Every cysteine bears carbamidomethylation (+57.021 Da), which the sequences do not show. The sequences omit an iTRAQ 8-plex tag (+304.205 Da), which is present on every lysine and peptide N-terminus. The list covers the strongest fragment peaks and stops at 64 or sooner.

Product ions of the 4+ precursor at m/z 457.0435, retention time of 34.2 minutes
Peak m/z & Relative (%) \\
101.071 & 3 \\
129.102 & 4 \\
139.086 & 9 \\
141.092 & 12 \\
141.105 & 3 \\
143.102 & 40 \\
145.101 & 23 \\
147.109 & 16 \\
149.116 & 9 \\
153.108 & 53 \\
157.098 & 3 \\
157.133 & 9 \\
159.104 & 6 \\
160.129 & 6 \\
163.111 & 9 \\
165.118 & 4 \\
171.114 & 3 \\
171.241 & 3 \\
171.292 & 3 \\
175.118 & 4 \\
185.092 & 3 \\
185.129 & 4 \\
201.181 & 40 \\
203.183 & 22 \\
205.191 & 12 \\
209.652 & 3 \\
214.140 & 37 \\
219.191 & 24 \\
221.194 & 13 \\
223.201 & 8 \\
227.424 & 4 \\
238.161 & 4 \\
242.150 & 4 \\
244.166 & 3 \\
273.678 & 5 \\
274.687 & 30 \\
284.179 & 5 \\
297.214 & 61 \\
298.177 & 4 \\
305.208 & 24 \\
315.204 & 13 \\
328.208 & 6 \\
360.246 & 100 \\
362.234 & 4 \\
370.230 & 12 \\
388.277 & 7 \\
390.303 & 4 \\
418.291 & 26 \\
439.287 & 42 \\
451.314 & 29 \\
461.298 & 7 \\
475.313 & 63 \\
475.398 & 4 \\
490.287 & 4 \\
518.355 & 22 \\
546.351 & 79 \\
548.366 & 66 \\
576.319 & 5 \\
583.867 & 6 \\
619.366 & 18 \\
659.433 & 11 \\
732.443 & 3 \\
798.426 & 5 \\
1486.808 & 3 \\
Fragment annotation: 451.31 y1 +K; 548.37 y2 +P; 274.69 y2^2; 583.87 y5^2 +AKD; 418.29 b1 +L; 475.31 b2 +G; 546.35 b3 +A; 659.43 b4 +I; 518.36 a3; 242.15 int(GAI); 619.37 int(AKD); 305.21 intact tag
Best hit: LGAIAKDPK
Est. probability: 99%
Formula: C62[13C]21H145N20[15N]3O21
Precursor mass error: -8.3 ppm
Share of listed intensity explained: 35%
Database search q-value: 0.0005
From protein: Collagen type VI alpha 2 chain (COL6A2, A0A8C2P5N3)
Residues: 718-726
Species: Capra hircus
Observed mass: 1824.145 Da

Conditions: Organism of origin: Capra hircus. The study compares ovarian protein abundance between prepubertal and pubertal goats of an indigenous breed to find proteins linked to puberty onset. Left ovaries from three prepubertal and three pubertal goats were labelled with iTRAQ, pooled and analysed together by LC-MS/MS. Cleaved with trypsin. Analysis was carried out on Q Exactive HF.